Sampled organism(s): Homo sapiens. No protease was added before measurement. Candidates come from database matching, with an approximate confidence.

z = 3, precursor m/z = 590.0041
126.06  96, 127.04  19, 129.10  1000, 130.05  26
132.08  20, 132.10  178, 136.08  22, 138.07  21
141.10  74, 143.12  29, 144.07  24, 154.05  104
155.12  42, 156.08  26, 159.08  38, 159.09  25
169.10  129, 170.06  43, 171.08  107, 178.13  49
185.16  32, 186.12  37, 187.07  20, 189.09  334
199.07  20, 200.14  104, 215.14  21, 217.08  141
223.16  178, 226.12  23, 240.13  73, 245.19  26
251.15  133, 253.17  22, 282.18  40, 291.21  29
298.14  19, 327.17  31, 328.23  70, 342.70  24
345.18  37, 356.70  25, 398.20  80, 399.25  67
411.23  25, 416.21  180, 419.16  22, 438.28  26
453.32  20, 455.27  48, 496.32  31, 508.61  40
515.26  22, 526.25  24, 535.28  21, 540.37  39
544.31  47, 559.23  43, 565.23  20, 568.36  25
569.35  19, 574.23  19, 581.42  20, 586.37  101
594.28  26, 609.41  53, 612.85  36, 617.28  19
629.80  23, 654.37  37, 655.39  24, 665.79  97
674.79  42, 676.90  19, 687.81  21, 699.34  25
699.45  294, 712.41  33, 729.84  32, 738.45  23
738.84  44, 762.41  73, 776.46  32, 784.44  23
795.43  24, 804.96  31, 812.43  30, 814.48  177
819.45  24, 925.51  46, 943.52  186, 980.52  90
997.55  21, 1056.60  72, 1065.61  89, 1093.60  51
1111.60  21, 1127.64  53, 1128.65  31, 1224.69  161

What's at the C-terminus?
L/I = leucine or isoleucine.

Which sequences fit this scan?
SEKAKPALEDLRQGLL
ID confidence: 99%

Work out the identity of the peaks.
132.10 is y1, 189.09 is a2, 199.07 is b2-H2O, 217.08 is b2, 245.19 is y2, 282.18 is PAL internal, 327.17 is b3-H2O, 328.23 is KAK internal, 345.18 is b3, 356.70 is b7++, 398.20 is b4-H2O, 411.23 is PALE internal, 416.21 is b4, 455.27 is LRQG internal, 535.28 is b10++, 544.31 is b5, 569.35 is y5-NH3, 586.37 is y5, 612.85 is y11++, 676.90 is y12++, 699.45 is y6, 712.41 is b7, 762.41 is b14++, 776.46 is y14++, 814.48 is y7, 925.51 is y8-H2O, 943.52 is y8, 1056.60 is y9, 1127.64 is y10, 1224.69 is y11

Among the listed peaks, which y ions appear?
y1, y2, y5, y6, y7, y8, y9, y10, y11, y12 and y14.